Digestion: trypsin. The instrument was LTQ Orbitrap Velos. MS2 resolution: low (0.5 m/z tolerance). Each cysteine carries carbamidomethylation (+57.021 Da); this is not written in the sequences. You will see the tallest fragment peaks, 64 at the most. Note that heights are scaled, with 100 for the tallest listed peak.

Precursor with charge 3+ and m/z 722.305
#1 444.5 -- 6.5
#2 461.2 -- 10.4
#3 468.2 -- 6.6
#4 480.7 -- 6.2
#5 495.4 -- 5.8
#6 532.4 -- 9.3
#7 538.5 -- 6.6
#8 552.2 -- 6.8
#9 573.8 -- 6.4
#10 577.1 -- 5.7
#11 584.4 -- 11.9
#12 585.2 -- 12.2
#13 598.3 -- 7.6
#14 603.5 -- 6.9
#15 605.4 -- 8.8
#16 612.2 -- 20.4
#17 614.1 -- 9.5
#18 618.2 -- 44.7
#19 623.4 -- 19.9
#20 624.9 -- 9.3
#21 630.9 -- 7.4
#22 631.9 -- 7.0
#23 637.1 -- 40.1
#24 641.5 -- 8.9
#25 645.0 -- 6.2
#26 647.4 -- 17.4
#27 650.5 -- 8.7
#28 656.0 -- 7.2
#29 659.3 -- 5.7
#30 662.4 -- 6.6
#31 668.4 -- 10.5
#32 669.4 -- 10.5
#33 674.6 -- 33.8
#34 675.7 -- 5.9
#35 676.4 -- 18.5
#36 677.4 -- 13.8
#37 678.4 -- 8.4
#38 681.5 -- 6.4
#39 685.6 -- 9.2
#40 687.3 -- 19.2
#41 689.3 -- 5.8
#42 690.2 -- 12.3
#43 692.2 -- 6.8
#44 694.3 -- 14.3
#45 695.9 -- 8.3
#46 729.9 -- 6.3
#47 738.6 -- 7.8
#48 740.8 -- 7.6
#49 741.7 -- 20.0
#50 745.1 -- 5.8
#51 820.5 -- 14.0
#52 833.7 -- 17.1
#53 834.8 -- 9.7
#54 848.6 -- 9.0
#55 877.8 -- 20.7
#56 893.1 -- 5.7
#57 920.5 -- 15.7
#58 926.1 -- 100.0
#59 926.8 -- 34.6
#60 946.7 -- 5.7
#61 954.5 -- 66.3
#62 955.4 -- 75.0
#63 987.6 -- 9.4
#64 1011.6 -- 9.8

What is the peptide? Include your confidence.
GSLGPCLERCDSDADCPGAK - very strong, 99%

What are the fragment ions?
* 532.4 = y5+
* 647.4 = y6+ +D
* 920.5 = y9+ +SDA
* 598.3 = y11++ +CD
* 676.4 = y12++ +R
* 877.8 = y15++ +CLE
* 926.1 = y16++ +P
* 954.5 = y17++ +G
* 637.1 = y17+++
* 674.6 = y18+++ +L
* 685.6 = b7+
* 623.4 = b11++

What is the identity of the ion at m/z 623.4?
Assignment for m/z 623.4: b11++, i.e. the first 11 residues (GSLGPCLERCD), charge 2+.

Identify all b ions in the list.
b7 and b11.